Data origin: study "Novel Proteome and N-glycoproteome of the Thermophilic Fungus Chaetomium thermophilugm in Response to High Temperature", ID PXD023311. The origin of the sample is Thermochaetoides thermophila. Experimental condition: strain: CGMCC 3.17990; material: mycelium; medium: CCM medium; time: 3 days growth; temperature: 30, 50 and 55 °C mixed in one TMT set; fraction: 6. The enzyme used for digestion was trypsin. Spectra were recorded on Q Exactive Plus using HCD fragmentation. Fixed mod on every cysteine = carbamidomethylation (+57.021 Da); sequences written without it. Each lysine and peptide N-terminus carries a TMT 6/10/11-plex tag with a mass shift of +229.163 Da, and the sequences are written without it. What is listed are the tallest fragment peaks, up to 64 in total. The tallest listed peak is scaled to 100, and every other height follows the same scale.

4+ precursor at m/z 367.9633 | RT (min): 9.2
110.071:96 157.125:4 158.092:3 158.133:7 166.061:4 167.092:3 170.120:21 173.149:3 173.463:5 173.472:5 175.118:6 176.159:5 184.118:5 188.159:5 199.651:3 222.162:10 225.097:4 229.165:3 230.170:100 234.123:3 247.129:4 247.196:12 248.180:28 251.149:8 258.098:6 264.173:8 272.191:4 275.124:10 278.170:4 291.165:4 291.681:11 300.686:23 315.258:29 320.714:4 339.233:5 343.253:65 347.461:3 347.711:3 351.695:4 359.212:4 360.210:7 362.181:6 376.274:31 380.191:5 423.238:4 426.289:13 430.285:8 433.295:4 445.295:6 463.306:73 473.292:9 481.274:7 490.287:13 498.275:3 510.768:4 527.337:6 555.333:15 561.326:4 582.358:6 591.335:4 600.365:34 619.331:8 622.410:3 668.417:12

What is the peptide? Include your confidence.
  IM[Oxidation]ELHHSK - 99%

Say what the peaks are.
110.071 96 imm H
157.125 4 ?
158.092 3 ?
158.133 7 ?
166.061 4 ?
167.092 3 ?
170.120 21 ?
173.149 3 ?
173.463 5 ?
173.472 5 ?
175.118 6 ?
176.159 5 ?
184.118 5 ?
188.159 5 ?
199.651 3 ?
222.162 10 ?
225.097 4 int HS
229.165 3 ?
230.170 100 whole tag
234.123 3 ?
247.129 4 int HH-CO
247.196 12 ?
248.180 28 ?
251.149 8 int LH
258.098 6 ?
264.173 8 ?
272.191 4 ?
275.124 10 int HH
278.170 4 ?
291.165 4 ?
291.681 11 y3-H2O++
300.686 23 y3++
315.258 29 a1
320.714 4 ?
339.233 5 ?
343.253 65 b1
347.461 3 ?
347.711 3 ?
351.695 4 ?
359.212 4 ?
360.210 7 y4-H2O++
362.181 6 int ELH-H2O
376.274 31 y1
380.191 5 int ELH
423.238 4 ?
426.289 13 b2-CH4SO
430.285 8 ?
433.295 4 ?
445.295 6 y2-H2O
463.306 73 y2
473.292 9 ?
481.274 7 y6-H2O++
490.287 13 b2
498.275 3 ?
510.768 4 ?
527.337 6 ?
555.333 15 b3-CH4SO
561.326 4 ?
582.358 6 y3-H2O
591.335 4 a3
600.365 34 y3
619.331 8 b3
622.410 3 ?
668.417 12 b4-CH4SO

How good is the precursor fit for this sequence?
A theoretical m/z of 367.9641 puts the error at -2.2 ppm.

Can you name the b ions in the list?
b1, b2 and b3.

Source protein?
Superoxide dismutase (CTHT_0019550, G0S339, Chaetomium thermophilum), residues 52 to 59.

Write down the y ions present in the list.
y1, y2 and y3.